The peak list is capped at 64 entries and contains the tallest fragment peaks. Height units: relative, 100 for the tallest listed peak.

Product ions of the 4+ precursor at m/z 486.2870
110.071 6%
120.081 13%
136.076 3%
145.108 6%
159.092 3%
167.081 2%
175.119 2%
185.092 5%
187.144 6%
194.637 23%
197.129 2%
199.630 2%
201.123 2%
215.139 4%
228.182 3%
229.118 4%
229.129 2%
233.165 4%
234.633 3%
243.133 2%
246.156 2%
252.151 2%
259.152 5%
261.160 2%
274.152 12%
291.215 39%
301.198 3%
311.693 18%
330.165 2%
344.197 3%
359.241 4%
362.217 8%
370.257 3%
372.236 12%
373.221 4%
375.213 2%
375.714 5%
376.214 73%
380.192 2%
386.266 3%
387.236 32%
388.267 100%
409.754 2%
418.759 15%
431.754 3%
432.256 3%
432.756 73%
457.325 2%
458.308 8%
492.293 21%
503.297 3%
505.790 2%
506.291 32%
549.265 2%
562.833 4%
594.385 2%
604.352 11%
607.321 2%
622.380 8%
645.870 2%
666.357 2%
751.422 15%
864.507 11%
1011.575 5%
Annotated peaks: 291.215 is y1; 388.267 is y2; 194.637 is y2++; 503.297 is y3; 252.151 is y3++; 259.152 is b1; 372.236 is b2; 622.380 is b4; 311.693 is b4++; 751.422 is b5; 376.214 is b5++; 864.507 is b6; 432.756 is b6++; 1011.575 is b7; 506.291 is b7++; 562.833 is b8++; 370.257 is y2-H2O; 604.352 is b9-H2O++; 457.325 is a3; 594.385 is a4; 187.144 is int. LT-CO; 197.129 is int. LT-H2O; 201.123 is int. LD-CO; 215.139 is int. LT; 229.118 is int. LD; 233.165 is int. LF-CO; 243.133 is int. EL; 261.160 is int. LF; 330.165 is int. TLD; 380.192 is int. IHE; 110.071 is H immonium; 120.081 is F immonium; 145.108 is tag ion
Proposed peptide: [iTRAQ4plex]-NIIHELFLTTLDPK[iTRAQ4plex]
Reliability: 0.99
Alternatives: -
Modified residues: an iTRAQ 4-plex tag on the N-terminus and an iTRAQ 4-plex tag on K14; Chemical formula: C85[13C]6H148N20[15N]2O24; Theoretical neutral mass: 1941.1179 Da; Mass error: +0.5 ppm; Share of listed intensity explained: 75%; Backbone bonds with an ion: 10 of 13; Protein: Acyl-coenzyme A thioesterase 9, mitochondrial (Acot9, Q9R0X4); Order not fixed by the main ion series: I3-H4, T9-L11

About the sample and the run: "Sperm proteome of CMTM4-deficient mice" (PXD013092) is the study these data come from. The sample material stems from Mus musculus. Experimental condition: material: sperm; itraq mix: Cmtm4 knockout and wild type. The enzyme used for digestion was trypsin. Instrument = Q Exactive.